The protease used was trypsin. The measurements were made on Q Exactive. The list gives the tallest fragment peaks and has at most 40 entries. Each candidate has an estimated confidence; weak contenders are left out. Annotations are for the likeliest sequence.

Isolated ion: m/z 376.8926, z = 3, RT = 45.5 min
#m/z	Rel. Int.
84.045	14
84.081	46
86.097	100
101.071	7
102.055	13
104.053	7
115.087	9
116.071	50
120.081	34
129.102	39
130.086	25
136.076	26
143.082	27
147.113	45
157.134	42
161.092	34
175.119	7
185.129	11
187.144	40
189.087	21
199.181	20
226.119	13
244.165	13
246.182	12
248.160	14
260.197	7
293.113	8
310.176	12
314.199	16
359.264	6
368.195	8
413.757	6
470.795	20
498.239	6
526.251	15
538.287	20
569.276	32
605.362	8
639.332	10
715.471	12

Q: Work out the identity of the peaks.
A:
  86.097 imm(L/I)
  84.081 imm(K-17)
  147.113 y1
  129.102 y1-18
  161.092 a2
  130.086 y1-17
  189.087 b2
  470.795 y8^2
  314.199 y8^3
  84.045 imm(Q-17)
  715.471 y6
  101.071 imm(Q)
  260.197 y2
  359.264 y3
  413.757 y7-17^2

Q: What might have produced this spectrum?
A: STPQKLDVIK
Match confidence: confident